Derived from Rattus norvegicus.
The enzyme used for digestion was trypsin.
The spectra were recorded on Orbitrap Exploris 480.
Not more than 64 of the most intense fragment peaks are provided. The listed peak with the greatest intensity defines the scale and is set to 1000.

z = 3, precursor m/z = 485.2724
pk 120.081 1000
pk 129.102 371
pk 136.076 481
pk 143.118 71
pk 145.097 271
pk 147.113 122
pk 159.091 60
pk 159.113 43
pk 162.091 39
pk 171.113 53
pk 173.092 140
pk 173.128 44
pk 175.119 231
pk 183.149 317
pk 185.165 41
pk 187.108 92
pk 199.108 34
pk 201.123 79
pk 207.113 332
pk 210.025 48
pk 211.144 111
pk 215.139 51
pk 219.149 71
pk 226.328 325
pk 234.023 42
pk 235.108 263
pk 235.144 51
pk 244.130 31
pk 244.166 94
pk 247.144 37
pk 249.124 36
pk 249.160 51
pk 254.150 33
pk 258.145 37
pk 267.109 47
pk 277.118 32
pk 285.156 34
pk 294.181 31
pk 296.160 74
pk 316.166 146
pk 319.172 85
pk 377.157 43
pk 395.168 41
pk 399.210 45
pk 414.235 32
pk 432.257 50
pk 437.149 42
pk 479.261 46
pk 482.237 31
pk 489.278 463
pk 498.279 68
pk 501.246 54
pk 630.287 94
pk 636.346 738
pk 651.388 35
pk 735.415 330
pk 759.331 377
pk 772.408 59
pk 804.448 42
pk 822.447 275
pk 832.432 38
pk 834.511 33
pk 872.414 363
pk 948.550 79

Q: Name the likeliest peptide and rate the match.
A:
1. TAAYVNAIEKVFK (prob. 0.99)

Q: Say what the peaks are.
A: 120.081 Imm-F, 129.102 y1-H2O, 136.076 Imm-Y, 145.097 a2, 147.113 y1, 173.092 b2, 244.130 b3, 285.156 VNA internal, 294.181 y2, 834.511 y7, 948.550 y8